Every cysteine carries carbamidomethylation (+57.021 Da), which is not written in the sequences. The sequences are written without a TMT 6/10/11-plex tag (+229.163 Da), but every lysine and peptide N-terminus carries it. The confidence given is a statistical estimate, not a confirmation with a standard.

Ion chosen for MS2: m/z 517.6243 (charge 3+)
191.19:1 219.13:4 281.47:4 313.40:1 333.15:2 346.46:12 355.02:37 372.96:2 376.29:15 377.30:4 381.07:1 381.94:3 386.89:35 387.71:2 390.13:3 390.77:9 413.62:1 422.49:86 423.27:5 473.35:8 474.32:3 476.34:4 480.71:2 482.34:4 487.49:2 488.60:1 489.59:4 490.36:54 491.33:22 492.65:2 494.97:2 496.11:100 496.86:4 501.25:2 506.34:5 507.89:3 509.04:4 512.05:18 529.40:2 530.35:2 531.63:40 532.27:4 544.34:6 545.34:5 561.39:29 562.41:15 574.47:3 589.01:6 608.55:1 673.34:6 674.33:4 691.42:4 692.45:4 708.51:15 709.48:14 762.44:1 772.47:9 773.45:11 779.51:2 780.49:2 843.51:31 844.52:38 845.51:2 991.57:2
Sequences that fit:
* EAENVAFANK: 99%
Formula: C63[13C]8H113N15[15N]2O21
Share of listed intensity explained: 72%
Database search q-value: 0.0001
From protein: E3 ubiquitin-protein ligase RNF213 (RNF213, Q63HN8)
Residues: 2466-2475
Measured neutral mass: 1549.851 Da
Annotation: y1 (376.29), y2 (490.36), y3 (561.39), y4 (708.51), y4^2 (355.02), y5 (779.51), b4 (673.34), b5 (772.47), b5^2 (386.89), b6 (843.51), b6^2 (422.49), b7^2 (496.11), b8^2 (531.63), y2-NH3 (473.35), y3-NH3 (544.34), y4-NH3 (691.42), precursor-H2O^3 (512.05), y1 13C (377.30), y2-NH3 13C (474.32), y2 13C (491.33)

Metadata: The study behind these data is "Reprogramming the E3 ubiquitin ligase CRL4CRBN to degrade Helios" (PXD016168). The sample was prepared from Homo sapiens. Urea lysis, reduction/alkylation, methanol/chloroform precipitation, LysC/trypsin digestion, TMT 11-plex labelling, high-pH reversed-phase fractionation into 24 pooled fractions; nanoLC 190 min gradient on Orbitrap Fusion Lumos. The sample: run type: fraction series; strain: Jurkat; material: cells; health: T-cell acute lymphoblastic leukemia cell line; time: 4 hours; tmt channels: vehicle (DMSO) x3, ALV1 1 µM, ALV2 1 µM; fraction: 17. The peptides result from digestion with trypsin. Run on Orbitrap Fusion Lumos, fragmented with CID. Low-resolution MS/MS; allow 0.5 m/z on fragment masses.